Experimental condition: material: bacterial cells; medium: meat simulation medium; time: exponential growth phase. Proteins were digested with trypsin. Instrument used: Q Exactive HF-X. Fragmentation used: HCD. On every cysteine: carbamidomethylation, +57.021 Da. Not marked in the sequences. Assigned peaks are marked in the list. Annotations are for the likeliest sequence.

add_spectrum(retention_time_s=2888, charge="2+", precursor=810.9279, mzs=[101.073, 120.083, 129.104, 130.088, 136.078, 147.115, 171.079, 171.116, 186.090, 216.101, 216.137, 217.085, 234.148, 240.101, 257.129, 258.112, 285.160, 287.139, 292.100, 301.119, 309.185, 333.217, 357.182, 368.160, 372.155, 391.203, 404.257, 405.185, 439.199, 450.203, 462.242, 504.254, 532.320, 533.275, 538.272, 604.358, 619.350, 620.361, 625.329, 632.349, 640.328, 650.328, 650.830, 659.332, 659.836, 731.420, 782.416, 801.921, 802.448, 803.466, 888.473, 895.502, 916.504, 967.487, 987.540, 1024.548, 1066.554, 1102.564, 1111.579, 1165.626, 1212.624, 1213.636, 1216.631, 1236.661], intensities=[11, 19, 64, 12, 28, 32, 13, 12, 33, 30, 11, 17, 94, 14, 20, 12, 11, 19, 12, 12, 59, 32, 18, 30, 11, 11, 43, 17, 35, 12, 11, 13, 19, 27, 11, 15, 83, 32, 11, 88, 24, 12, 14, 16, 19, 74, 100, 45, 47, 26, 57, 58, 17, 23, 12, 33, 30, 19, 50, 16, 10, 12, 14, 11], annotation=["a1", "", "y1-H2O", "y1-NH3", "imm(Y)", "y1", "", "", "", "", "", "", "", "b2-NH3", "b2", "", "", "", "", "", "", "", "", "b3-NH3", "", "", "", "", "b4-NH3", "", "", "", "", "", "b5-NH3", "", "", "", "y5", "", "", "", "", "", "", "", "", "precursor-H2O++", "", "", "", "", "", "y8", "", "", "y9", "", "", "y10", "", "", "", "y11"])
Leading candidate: QQQAVVDQVESYVK
How sure: almost certain, 98%
Mods: none
Elemental formula: C70H113N19O25
Matched intensity: 22%
Measured neutral mass: 1619.841 Da
Stretches of unproven order: D7-V9, E10-V13
Looks chimeric with: KFDAAVVANADNTSELYSQAVSK, charge 3, m/z 810.08; its peaks: 234.148 [y2], 333.217 [y3], 391.203 [b3], 404.257 [y4], 462.242 [b4], 532.320 [y5], 619.350 [y6], 632.349 [b6], 731.420 [b7], 782.416 [y7], 895.502 [y8], 916.504 [b9], 987.540 [b10], 1024.548 [y9], 1102.564 [b11], 1111.579 [y10], 1212.624 [y11]